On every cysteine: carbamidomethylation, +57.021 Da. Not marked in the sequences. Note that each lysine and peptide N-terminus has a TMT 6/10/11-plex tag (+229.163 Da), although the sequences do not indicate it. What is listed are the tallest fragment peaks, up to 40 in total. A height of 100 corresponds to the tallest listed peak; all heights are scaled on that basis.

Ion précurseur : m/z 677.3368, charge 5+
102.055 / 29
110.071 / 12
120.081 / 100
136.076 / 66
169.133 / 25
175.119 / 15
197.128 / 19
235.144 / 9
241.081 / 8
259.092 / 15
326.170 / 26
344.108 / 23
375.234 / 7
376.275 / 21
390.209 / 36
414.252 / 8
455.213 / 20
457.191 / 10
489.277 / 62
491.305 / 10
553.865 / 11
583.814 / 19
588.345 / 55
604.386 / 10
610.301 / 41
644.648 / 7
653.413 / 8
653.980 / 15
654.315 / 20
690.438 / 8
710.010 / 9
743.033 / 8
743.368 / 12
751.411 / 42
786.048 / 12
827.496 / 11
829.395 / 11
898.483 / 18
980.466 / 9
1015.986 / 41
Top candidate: LVFTHPFEAGHTMDM[+15.9949]APVEEFYVVSQR
Estimated probability: 55%
Competing matches: LVFTHPFEAGHTM[+15.9949]DMAPVEEFYVVSQR (confidence 45%)
Same sequence; the site is what is uncertain.
Protein: DUF4198 domain-containing protein (DQK91_18590, A0A6P1ZCS2)
Protein's organism: Oceanidesulfovibrio marinus
Neutral mass: 3381.648 Da
Peak assignments, taking the likeliest candidate:
102.055 / 29 E immonium
110.071 / 12 H immonium
120.081 / 100 F immonium
136.076 / 66 Y immonium
169.133 / 25 internal-PV-CO
175.119 / 15 y1
197.128 / 19 internal-PV
235.144 / 9 n/a
241.081 / 8 internal-EE-H2O
259.092 / 15 internal-EE
326.170 / 26 internal-PVE
344.108 / 23 n/a
375.234 / 7 n/a
376.275 / 21 n/a
390.209 / 36 y3
414.252 / 8 b5 2+
455.213 / 20 internal-PVEE
457.191 / 10 n/a
489.277 / 62 y4
491.305 / 10 n/a
553.865 / 11 n/a
583.814 / 19 n/a
588.345 / 55 y5
604.386 / 10 n/a
610.301 / 41 n/a
644.648 / 7 n/a
653.413 / 8 n/a
653.980 / 15 b15 3+
654.315 / 20 b15 3+ isotope
690.438 / 8 b4
710.010 / 9 b17 3+
743.033 / 8 b18 3+
743.368 / 12 b18 3+ isotope
751.411 / 42 y6
786.048 / 12 b19 3+
827.496 / 11 b5
829.395 / 11 n/a
898.483 / 18 y7
980.466 / 9 b15 2+
1015.986 / 41 b16 2+

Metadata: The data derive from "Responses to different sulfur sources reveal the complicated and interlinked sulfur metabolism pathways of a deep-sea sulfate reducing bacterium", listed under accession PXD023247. Biological source: Oceanidesulfovibrio marinus. Protease for the digest: trypsin. Setup: Q Exactive Plus, HCD.